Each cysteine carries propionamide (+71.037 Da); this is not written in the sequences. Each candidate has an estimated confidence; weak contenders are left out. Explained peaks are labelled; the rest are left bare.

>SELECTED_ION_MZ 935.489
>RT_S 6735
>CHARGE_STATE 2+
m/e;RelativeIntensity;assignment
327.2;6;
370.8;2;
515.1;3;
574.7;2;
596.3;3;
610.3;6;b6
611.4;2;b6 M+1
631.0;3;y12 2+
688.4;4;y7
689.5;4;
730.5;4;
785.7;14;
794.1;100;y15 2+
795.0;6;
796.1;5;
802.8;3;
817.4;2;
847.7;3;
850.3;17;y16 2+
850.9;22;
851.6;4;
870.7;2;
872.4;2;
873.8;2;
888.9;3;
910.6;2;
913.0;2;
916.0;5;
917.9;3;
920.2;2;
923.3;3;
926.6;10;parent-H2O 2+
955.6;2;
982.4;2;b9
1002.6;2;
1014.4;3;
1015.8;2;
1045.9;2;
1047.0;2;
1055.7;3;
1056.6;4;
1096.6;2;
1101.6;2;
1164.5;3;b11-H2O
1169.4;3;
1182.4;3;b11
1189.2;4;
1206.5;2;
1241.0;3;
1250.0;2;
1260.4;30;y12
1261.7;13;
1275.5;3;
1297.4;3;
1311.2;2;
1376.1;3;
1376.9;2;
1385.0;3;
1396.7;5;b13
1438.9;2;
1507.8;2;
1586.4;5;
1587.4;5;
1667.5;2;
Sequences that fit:
  GILPNDPFQSIDVNGVGK, probability 90%
Modified residues: none; Formula: C83H132N22O27; Calculated monoisotopic mass: 1868.9632 Da; Intensity explained: 49%; Cleavages seen: 6 of 17; From protein: Pyruvate, phosphate dikinase (CPZ25_001755, A0A4V1GLK3); Residues: 792-809; Species: Eubacterium maltosivorans

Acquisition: The specimen is from Eubacterium maltosivorans. Sample conditions: material: cells; time: late exponential phase. Enzyme: trypsin. The instrument was LTQ Orbitrap, and the fragmentation method was CID. Fragment tolerance: 0.5 m/z.